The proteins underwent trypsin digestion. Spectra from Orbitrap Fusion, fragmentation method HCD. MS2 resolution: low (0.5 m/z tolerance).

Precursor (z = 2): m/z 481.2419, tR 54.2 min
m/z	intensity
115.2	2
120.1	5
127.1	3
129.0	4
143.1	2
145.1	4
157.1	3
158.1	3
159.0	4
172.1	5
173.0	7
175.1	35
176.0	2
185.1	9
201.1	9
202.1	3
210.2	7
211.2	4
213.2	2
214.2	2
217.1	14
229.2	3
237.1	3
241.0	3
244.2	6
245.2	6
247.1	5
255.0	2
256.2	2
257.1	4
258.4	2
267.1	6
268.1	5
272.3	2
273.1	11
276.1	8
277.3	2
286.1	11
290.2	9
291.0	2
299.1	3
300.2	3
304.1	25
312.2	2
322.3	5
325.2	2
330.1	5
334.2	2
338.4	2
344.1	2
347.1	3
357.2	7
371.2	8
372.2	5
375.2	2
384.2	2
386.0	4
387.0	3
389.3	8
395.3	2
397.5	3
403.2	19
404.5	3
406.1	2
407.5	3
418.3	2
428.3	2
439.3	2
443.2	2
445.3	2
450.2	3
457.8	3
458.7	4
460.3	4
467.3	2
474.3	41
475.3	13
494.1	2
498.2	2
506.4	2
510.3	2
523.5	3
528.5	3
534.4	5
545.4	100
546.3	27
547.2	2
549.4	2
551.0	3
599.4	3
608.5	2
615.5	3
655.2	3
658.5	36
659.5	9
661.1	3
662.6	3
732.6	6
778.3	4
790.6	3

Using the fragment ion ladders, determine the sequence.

Precursor neutral mass is 960.469 Da (m/z 481.2419, charge state 2+).

Series: y; read from: C-terminus; start: water plus a proton (19.018):
y1 175.1: +156.1 = R
y2 290.2: +115.1 = D
y3 403.2: +113.0 = L/I
y4 474.3: +71.1 = A
y5 545.4: +71.1 = A
y6 658.5: +113.1 = L/I
From: last y ion; to: whole peptide (MH+); difference: 303.0 = possibly F + R, or M(+15.99) + R

From the N-terminus, the b series, with one proton (1.007) as its origin:
b2 173.0: +172.0 = possibly A + T, or D + G
b3 304.1: +131.1 = M

Result: [172.0]MLAALDR, incomplete where a mass is shown. Read L as L or I.

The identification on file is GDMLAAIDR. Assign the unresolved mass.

The gap of 172.0 is GD, calculated 172.048.
The whole peptide comes to 960.470 Da, against 960.469 measured.

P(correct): 99%
Fragment assignments: 545.4 -> y_5, 474.3 -> y_4, 658.5 -> y_6, 175.1 -> y_1, 546.3 -> y_5 13C, 304.1 -> b_3, 403.2 -> y_3, 475.3 -> y_4 13C, 286.1 -> b_3-H2O, 273.1 -> y_2-NH3 or y_5^2, 290.2 -> y_2, 659.5 -> y_6 13C, 276.1 -> a_3, 173.0 -> b_2, 145.1 -> a_2